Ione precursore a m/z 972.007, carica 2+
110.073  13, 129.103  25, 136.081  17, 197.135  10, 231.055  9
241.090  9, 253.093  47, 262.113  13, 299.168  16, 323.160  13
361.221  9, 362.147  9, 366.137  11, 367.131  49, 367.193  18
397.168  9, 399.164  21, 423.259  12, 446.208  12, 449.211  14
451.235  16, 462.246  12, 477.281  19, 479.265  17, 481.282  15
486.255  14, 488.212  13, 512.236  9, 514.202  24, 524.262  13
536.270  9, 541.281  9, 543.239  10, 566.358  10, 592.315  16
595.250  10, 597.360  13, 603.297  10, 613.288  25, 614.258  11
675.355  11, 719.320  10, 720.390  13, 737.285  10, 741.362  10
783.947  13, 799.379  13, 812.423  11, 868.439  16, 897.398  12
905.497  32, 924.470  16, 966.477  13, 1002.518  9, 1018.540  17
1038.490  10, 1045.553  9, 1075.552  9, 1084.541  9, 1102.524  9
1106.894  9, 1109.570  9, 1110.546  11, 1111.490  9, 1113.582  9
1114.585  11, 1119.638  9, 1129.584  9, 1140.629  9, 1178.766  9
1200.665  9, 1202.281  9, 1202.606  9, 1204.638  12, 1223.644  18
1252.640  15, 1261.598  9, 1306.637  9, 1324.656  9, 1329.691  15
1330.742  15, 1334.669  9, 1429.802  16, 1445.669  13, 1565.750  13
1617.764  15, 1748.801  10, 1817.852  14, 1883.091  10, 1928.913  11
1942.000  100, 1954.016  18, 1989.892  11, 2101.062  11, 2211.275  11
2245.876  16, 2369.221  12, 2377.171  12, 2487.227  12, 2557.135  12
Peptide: DHNFVKAINAIQKSWTA
Conf.: 99%
Molecular formula: C88H135N25O25
Matched intensity: 23%
Cleavages seen: 8 of 16
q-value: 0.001
From protein: Dipeptidyl peptidase 1 (CTSC, P53634)
Protein's organism: Homo sapiens
Neutral mass: 1941.999 Da
Fragment matches: 367.13 [b3] | 253.09 [b2] | 905.50 [y16-H2O++] | 514.20 [b4] | 1223.64 [b11] | 1018.54 [y9] | 868.44 [b15-NH3++] | 592.32 [y5] | 299.17 [internal-AIN] | 1429.80 [y13] | 1330.74 [y12] | 110.07 [Imm-H] | 446.21 [y4-H2O] | 1114.59 [y10-NH3] | 741.36 [b6] | 1334.67 [b12-NH3]

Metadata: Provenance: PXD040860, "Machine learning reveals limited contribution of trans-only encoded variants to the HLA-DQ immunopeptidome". The sample was prepared from Homo sapiens. Experimental condition: run type: fraction series; strain: IHW09084; material: HLA-homozygous B lymphoblastoid cells; medium: RPMI with 15% fetal bovine serum and sodium pyruvate; extract: HLA-DQ-bound peptides (SPVL3 antibody affinity eluate); fraction: RP-HPLC fraction 24. Proteolytic digestion was not part of the sample preparation. Data acquired on TripleTOF 5600.